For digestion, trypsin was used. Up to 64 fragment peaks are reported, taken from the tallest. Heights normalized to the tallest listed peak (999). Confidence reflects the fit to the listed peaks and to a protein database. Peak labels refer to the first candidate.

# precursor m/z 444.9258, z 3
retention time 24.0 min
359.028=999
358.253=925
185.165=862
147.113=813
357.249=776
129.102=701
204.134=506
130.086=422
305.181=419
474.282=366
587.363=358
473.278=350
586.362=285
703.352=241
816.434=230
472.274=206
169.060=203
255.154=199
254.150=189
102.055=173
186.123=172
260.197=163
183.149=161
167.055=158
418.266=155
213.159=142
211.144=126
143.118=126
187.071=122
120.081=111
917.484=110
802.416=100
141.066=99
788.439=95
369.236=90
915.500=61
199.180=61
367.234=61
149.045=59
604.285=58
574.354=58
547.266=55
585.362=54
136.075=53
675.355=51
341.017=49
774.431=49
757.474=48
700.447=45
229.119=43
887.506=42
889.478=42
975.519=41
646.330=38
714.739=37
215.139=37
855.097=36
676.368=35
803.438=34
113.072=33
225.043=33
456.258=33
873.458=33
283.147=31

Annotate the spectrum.
- y1+ +K, 147.11
- y2+ +G, 204.13
- y3+ +T, 305.18
- y4+ +L, 418.27
- y6+ +GV, 574.35
- b2+ +LV, 213.16
- b7+, 816.43
- b8+ +V, 915.50
- y1-H2O+, 129.10
- y1-NH3+, 130.09
- y2-H2O+, 186.12
- a2+, 185.17
- a7+, 788.44
- a8+, 887.51
- imm(E), 102.06
- imm(F), 120.08

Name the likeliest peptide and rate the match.
LVNRFEGVLTGK
ID confidence: confident
Alternative assignments: none close

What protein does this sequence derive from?
NADP-specific glutamate dehydrogenase (gdhA, P55990, Helicobacter pylori), residues 182 to 193.

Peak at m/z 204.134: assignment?
The peak at m/z 204.134 is y2+: the last 2 residues (GK), charge 1+.